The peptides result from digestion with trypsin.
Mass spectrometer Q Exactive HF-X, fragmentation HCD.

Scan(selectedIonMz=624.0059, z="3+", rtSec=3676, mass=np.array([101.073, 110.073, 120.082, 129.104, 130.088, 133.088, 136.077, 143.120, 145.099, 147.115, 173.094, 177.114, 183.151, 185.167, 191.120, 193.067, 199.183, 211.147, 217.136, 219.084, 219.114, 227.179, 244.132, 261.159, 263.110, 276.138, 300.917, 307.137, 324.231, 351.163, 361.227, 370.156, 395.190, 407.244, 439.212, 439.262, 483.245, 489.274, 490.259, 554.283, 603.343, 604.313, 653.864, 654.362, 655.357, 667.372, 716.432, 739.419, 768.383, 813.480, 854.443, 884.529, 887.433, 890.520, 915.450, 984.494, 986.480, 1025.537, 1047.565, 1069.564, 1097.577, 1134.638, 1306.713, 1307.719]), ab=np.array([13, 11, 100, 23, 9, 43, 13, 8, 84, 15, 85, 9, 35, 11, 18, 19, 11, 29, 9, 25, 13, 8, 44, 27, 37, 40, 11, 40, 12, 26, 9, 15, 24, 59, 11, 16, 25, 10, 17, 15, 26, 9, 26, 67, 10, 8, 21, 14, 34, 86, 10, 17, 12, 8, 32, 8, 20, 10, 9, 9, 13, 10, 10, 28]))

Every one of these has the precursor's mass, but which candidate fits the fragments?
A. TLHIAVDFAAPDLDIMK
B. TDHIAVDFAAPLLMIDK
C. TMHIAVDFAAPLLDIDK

Option C. Matched b and y ions by option: 1 for A, 1 for B and 12 for C.

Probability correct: 99%
Ions assigned:
110.073 immonium H
120.082 immonium F
129.104 y1-H2O
130.088 y1-NH3
147.115 y1
244.132 y2-H2O
324.231 int(PLL)
370.156 b3
407.244 y7^2+
439.262 int(PLLD)
483.245 b4
490.259 y4
554.283 b5
603.343 y5
667.372 int(PLLDID)
716.432 y6
768.383 b7
813.480 y7
884.529 y8
915.450 b8
986.480 b9